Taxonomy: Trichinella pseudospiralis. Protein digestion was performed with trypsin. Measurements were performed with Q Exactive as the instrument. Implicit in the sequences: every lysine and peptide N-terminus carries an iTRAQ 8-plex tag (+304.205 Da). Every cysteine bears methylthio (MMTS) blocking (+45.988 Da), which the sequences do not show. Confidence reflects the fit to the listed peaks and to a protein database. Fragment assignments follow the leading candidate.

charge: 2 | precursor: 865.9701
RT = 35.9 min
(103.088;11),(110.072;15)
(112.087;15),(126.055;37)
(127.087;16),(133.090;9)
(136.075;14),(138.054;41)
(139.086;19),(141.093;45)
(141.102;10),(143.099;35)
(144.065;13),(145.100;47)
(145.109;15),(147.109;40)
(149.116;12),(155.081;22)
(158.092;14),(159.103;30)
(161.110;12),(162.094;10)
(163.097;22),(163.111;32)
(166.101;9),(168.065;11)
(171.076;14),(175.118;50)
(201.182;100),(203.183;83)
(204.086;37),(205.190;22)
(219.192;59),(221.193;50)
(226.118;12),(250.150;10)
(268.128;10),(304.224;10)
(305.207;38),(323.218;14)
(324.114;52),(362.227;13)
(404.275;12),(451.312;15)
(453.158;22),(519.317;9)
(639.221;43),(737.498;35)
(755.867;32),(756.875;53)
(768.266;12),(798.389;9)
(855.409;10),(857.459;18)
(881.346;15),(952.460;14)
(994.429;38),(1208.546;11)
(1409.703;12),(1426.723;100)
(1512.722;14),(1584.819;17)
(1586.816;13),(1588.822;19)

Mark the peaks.
| m/z | ion |
|---|---|
| 175.118 | y1 |
| 324.114 | y2 |
| 453.158 | y3 |
| 639.221 | y5 |
| 768.266 | y6 |
| 881.346 | y7 |
| 994.429 | y8 |
| 158.092 | y1-NH3 |
| 857.459 | prec-NH3^2 |
| 112.087 | immonium R-NH3 |

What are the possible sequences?
KLLEGEECR (almost certain, 99%)

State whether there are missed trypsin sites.
Cleavage did not occur after K1; the total is 1.

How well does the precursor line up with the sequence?
The theoretical m/z is 865.9731, which gives an error of -3.5 ppm.